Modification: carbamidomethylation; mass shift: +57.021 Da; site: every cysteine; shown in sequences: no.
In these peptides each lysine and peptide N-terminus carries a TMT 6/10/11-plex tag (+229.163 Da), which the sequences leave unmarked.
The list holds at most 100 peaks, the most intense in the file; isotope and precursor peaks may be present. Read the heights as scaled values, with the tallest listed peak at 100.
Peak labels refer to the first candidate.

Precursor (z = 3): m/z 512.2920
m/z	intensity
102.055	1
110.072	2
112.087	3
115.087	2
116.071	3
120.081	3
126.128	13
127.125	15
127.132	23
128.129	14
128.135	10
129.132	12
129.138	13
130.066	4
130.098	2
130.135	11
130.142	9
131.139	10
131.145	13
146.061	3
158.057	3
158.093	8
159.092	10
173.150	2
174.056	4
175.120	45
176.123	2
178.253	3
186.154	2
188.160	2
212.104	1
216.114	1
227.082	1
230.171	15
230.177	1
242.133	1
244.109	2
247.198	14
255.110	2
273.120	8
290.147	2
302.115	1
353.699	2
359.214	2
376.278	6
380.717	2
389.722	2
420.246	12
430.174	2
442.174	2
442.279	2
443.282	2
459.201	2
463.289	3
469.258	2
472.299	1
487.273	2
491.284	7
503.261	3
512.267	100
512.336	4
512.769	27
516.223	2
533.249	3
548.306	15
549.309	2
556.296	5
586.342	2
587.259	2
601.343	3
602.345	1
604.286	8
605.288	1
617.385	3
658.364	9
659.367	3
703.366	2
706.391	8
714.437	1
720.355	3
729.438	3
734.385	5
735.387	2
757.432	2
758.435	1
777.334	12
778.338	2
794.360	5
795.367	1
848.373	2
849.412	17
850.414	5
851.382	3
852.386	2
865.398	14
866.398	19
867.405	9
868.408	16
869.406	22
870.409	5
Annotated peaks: 376.278 [y(1) +K], 389.722 [y(5)++], 359.214 [b(1) +E], 472.299 [b(2) +L], 601.343 [b(3) +E], 658.364 [b(4) +G], 757.432 [b(5) +V], 617.385 [y(4)-CH4SO], 714.437 [y(5)-CH4SO], 380.717 [y(5)-H2O++], 729.438 [a(5)], 102.055 [E immonium], 230.171 [tag ion], 126.128 [tag reporter], 127.125 [tag reporter], 127.132 [tag reporter], 128.129 [tag reporter], 128.135 [tag reporter], 129.132 [tag reporter], 129.138 [tag reporter], 130.135 [tag reporter], 130.142 [tag reporter], 131.139 [tag reporter], 131.145 [tag reporter], 602.345 [b(3) isotope], 659.367 [b(4) isotope], 758.435 [b(5) isotope]
Candidates:
#1 ELEGVPGTM(ox)K, 0.90
Mods: oxidation on M9
Chemical formula: C61[13C]8H117N13[15N]2O21S
Calculated mass: 1533.8478 Da
Error: +4.1 ppm
Intensity explained: 28%
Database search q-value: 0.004
Protein match: Acriflavin resistance protein (Dhaf_3232, B8G1J8)
Residues: 686-695
Neutral mass: 1533.854 Da
Order taken from the database: P6-M9

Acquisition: This sample is of Desulfitobacterium hafniense DCB-2 origin. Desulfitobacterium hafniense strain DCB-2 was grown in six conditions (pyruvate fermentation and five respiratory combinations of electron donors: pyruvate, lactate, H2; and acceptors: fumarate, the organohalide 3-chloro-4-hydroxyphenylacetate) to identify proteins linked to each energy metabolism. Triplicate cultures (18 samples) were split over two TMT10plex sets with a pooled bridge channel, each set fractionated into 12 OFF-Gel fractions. Sample conditions: strain: DCB-2; material: cells; extract: OFF-Gel peptide fraction; fraction: 02. Proteins were proteolysed with trypsin. Run on Orbitrap Fusion Lumos, fragmented with HCD.